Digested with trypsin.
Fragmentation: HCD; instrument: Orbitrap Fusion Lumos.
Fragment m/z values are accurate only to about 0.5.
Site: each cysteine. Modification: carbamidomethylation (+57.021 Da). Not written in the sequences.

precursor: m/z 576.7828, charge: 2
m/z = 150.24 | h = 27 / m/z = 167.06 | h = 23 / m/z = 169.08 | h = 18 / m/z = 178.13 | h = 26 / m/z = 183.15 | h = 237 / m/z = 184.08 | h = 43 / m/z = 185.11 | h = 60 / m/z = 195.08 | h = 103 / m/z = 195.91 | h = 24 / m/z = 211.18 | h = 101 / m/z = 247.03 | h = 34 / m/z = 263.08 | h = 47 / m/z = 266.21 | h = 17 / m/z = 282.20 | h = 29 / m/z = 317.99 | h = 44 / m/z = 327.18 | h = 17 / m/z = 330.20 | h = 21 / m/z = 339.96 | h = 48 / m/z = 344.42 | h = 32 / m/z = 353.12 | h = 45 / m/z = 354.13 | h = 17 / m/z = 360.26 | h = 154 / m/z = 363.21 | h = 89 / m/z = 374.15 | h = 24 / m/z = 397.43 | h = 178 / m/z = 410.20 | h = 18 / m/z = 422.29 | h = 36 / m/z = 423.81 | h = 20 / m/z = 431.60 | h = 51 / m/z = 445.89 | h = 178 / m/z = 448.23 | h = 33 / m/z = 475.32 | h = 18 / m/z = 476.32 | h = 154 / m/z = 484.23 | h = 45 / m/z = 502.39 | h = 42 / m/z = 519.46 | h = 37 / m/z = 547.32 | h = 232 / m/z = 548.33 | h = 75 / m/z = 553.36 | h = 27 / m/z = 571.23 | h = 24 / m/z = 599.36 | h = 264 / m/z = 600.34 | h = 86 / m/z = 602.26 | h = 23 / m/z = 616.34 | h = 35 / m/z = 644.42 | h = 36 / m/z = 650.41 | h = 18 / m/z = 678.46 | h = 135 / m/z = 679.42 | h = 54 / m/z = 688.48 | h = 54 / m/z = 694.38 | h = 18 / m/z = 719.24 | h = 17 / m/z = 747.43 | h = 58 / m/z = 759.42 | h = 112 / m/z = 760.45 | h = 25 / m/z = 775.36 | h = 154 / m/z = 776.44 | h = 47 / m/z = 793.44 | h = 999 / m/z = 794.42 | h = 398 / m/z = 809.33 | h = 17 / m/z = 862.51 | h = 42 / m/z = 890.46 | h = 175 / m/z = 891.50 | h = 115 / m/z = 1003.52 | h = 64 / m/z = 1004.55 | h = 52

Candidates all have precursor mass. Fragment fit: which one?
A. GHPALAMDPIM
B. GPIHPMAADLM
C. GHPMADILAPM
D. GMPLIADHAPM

A

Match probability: 0.99
Peak labels: y1 150.24, a2 167.06, b2 195.08, y2 263.08, y3 360.26, b4 363.21, b8²⁺ 397.43, b9²⁺ 445.89, y4 475.32, b5 476.32, b6 547.32, b7 678.46, b7 13C 679.42, b8-H2O 775.36, b8-H2O 13C 776.44, b8 793.44, b8 13C 794.42, a9 862.51, b9 890.46, b9 13C 891.50, b10 1003.52, b10 13C 1004.55